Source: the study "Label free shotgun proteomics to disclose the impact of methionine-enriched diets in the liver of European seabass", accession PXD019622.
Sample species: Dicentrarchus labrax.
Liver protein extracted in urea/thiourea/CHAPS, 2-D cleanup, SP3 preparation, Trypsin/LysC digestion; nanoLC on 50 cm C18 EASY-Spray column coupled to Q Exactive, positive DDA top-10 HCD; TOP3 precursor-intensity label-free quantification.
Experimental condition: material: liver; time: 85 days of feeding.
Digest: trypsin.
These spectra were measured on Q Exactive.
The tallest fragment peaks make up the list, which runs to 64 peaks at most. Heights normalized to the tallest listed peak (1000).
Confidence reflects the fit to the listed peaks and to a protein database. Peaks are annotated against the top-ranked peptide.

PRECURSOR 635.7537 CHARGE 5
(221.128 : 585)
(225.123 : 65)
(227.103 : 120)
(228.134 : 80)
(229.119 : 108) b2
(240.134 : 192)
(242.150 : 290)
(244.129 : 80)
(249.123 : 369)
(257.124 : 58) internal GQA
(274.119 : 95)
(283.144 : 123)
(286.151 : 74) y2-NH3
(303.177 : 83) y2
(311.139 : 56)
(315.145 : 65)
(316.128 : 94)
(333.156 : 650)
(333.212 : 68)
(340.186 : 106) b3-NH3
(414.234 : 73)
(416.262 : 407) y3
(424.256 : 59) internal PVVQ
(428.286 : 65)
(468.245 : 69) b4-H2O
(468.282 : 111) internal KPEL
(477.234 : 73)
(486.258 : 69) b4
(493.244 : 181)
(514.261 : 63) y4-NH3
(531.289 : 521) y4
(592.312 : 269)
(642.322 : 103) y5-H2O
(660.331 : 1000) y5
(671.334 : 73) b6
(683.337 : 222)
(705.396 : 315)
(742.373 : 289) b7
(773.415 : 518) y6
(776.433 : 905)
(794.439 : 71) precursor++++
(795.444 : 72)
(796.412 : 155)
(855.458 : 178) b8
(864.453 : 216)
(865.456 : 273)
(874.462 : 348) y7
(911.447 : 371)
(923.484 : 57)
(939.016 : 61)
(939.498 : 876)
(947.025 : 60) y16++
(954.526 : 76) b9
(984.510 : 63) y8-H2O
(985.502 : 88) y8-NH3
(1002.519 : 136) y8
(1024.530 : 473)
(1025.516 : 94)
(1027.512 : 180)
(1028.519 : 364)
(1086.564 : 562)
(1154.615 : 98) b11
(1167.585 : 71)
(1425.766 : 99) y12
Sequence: IDKEGQALVAEKPELKPVVQQTLEDLQR
Posterior probability: 0.99
PTMs: none; Elemental formula: C139H236N38O46; Explained intensity: 36%; Cleavages seen: 16 of 27; Protein's organism: Dicentrarchus labrax
Probable co-eluting peptide: NAFYAIVC[+57.0215]SVK, charge 2, m/z 636.33; its peaks: b3 333.156, y3 333.212, y4 493.244, y5 592.312, y6 705.396, y7 776.433, y8 939.498, y9 1086.564